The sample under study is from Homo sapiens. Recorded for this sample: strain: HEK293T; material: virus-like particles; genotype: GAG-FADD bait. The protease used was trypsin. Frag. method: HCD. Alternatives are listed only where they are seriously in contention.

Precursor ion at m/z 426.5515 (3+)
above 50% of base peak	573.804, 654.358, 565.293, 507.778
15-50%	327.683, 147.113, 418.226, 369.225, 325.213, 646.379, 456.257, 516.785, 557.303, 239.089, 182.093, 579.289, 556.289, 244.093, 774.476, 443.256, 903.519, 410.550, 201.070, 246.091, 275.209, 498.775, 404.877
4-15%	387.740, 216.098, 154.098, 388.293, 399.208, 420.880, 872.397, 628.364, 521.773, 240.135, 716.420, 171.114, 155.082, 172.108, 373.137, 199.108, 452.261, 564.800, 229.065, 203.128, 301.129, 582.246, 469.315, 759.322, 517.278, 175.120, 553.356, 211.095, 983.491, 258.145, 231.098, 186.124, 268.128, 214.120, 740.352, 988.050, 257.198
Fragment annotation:
mz,ion
147.113,y(1)+
275.209,y(2)+
388.293,y(3)+
646.379,y(5)+
774.476,y(6)+
387.740,y(6)++
903.519,y(7)+
452.261,y(7)++
516.785,y(8)++
573.804,y(9)++
246.091,b(2)+
257.198,y(2)-H2O+
628.364,y(5)-H2O+
443.256,y(7)-H2O++
507.778,y(8)-H2O++
564.800,y(9)-H2O++
565.293,y(9)-NH3++
229.065,b(2)-NH3+
420.880,precursor-NH3+++
216.098,internal NE-CO
240.135,internal EK-H2O
244.093,internal NE
258.145,internal EK
373.137,internal NEE
Best candidate: MNEEKEELKK (99%)
Modifications: none | Calculated mass: 1276.6333 Da | Explained intensity: 46% | Bonds covered: 8 of 9 | Observed mass: 1276.633 Da